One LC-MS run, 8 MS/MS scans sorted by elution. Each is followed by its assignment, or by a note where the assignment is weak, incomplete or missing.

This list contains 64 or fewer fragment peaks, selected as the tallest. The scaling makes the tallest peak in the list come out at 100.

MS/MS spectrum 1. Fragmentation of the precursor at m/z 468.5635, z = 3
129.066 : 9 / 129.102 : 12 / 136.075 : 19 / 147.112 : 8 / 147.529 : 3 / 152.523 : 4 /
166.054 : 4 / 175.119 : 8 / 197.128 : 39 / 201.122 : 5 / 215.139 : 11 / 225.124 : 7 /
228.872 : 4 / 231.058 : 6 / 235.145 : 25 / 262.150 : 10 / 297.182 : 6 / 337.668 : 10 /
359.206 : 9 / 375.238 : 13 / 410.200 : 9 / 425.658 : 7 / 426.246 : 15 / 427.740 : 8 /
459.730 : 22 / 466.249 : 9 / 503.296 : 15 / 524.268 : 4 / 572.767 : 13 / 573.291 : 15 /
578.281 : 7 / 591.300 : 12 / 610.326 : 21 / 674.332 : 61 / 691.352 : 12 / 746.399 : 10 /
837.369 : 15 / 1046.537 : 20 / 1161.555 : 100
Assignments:
175.119	y1
215.139	a2
225.124	b2-H2O
262.150	y2
375.238	y3
466.249	y8++
503.296	y4
572.767	y10-NH3++
1046.537	y9
1161.555	y10
Leading candidate: EIDDNADKQLSR, 0.95
Modified residues: none
Formula: C56H94N18O24
Matched intensity: 35%
Stretches of unproven order: E1-I2, N5-K8

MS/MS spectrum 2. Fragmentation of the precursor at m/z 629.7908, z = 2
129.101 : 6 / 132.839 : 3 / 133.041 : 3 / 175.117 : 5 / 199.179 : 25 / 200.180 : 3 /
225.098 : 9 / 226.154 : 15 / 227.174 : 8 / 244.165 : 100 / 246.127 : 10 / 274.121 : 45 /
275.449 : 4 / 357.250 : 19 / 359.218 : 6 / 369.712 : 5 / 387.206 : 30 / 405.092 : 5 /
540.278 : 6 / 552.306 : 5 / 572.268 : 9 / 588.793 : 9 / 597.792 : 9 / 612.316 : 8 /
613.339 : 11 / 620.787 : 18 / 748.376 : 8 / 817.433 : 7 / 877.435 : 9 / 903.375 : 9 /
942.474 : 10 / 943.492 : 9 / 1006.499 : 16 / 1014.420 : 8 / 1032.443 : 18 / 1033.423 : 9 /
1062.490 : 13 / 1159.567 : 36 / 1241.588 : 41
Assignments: no assignments
Leading candidate: unassigned

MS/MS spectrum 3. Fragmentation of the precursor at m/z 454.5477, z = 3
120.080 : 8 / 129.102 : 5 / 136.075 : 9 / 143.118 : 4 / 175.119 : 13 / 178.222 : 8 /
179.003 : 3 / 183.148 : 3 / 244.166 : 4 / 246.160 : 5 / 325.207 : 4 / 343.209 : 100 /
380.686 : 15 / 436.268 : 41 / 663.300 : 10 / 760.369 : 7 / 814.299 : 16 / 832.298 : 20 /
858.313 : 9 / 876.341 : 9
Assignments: no assignments
Leading candidate: none found

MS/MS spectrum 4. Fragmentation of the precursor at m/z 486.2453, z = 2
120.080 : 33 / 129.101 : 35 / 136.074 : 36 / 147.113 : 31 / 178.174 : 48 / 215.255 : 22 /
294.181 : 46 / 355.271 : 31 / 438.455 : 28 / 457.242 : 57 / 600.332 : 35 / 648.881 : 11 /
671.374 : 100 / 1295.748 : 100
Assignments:
120.080	imm. F
129.101	y1-H2O
136.074	imm. Y
147.113	y1
294.181	y2
457.242	y3
671.374	y5
Leading candidate: DGQTLYFK, 0.90
Modified residues: none
Formula: C45H66N10O14
Matched intensity: 55%
Protein: Sister chromatid cohesion protein DCC1 (Dmel\CG11788, Q4V3Z5)
Stretches of unproven order: D1-Q3, T4-L5

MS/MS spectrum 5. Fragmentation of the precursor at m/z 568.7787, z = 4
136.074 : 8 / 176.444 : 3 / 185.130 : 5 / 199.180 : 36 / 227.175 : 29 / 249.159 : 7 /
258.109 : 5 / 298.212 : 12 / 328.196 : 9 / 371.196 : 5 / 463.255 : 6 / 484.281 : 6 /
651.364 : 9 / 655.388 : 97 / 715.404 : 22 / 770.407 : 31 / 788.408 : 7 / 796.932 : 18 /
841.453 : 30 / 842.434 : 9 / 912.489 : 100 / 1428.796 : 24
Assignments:
258.109	b2
371.196	b3
484.281	b4
770.407	y7
841.453	y8
Leading candidate: EQLLM[Oxidation]DASVPPM[Oxidation]SANNAVPQK, 0.70

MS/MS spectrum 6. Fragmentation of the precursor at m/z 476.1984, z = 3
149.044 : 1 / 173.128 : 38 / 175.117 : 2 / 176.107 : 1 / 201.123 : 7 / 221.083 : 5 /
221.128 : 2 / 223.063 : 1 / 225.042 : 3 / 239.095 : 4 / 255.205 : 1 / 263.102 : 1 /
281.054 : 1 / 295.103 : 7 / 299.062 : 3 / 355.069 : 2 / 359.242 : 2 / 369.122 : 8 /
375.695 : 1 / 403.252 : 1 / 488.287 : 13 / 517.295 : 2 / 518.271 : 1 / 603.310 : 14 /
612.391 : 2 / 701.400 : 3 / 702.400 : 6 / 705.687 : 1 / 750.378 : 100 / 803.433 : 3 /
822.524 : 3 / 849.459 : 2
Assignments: no assignments
Leading candidate: no peptide assigned

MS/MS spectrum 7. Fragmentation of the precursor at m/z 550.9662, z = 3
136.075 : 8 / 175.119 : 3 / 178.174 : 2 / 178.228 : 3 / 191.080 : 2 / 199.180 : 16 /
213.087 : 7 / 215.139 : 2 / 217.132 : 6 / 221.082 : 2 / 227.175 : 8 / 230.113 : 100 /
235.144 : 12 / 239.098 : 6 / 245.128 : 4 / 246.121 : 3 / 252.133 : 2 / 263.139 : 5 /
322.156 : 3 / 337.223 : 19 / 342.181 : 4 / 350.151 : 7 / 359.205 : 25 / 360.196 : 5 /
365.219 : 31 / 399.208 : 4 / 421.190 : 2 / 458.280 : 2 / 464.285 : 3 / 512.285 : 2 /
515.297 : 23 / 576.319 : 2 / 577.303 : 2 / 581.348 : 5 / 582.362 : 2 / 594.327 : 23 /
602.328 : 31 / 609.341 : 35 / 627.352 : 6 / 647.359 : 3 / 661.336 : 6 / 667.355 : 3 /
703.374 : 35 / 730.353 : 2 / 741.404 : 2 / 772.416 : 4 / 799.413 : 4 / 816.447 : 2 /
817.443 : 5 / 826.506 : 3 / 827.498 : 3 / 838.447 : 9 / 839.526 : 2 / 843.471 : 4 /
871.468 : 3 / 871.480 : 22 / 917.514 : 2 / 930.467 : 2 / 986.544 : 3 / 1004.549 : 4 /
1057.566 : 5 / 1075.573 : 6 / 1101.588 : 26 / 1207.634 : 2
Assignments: no assignments
Leading candidate: none found

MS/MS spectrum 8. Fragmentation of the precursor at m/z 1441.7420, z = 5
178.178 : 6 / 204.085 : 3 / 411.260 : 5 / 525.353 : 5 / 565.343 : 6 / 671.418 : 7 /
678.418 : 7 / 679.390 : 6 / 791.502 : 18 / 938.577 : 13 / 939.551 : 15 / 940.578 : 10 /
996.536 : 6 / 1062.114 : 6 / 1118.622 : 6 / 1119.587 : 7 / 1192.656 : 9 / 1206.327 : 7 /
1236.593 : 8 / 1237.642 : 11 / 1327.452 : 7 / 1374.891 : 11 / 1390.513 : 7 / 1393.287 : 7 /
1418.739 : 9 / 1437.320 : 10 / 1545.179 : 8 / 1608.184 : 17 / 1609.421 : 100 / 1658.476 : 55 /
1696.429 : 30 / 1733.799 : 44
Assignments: no assignments
Leading candidate: unassigned

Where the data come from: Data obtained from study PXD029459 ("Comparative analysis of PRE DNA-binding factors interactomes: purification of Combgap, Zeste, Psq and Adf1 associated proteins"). Sample from Drosophila melanogaster. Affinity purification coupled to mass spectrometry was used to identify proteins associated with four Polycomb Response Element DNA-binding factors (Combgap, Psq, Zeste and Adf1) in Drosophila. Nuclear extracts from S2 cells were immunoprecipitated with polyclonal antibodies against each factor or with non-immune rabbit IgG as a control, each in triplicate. Sample details: strain: S2 cells; material: nuclear extract; extract: immunoprecipitation eluate. Proteins were cut into peptides with trypsin. Acquired on Orbitrap Fusion Lumos.